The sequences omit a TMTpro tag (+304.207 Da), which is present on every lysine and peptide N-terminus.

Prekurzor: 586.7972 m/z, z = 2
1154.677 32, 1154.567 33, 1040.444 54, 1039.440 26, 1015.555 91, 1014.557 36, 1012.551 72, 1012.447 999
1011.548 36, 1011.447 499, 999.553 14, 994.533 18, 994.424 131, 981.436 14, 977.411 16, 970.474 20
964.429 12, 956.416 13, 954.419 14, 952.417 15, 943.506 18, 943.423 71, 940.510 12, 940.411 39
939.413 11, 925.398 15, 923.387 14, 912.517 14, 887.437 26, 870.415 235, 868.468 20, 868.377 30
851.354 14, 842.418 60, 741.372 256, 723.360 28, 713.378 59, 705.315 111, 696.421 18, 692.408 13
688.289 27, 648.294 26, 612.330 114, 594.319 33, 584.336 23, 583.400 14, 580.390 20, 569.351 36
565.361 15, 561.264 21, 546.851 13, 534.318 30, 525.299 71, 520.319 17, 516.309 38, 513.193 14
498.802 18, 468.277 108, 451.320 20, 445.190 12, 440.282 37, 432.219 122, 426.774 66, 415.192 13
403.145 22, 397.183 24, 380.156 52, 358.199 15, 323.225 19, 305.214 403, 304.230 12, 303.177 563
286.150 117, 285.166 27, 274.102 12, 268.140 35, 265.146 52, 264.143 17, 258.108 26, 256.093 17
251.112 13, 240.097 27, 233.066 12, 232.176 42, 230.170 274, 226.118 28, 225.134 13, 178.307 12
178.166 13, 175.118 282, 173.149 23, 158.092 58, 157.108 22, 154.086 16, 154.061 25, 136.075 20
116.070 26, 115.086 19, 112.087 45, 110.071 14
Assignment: YGSEEQR, high, 99%
Modifications: only the fixed ones
Chemical formula: C43[13C]7H78N12[15N]2O18
Theoretical neutral mass: 1171.5794 Da
Intensity explained: 45%
Observed mass: 1171.580 Da
Peptide ends: one end was not made by the enzyme
Assignments: 303.177 = y2; 305.214 = whole tag; 175.118 = y1; 741.372 = b4; 870.415 = b5; 432.219 = y3; 286.150 = y2-17; 612.330 = b3; 705.315 = y6; 468.277 = b1; 525.299 = b2; 842.418 = a5; 713.378 = a4; 158.092 = y1-17; 112.087 = imm. R-17; 440.282 = a1; 594.319 = b3-18; 723.360 = b4-18; 285.166 = y2-18; 688.289 = y6-17; 648.294 = y5; 584.336 = a3; 403.145 = int GSEE; 157.108 = y1-18; 561.264 = y4; 136.075 = imm. Y; 256.093 = int GSE-18; 415.192 = y3-17; 274.102 = int GSE

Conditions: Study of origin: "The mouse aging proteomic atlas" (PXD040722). Material from Mus musculus was analysed. Sample details: strain: C57BL/6J; genotype: wild type; mixed in run: ages 6, 15, 24 and 30 months. Digestion enzyme: trypsin. The data come from Orbitrap Fusion Lumos.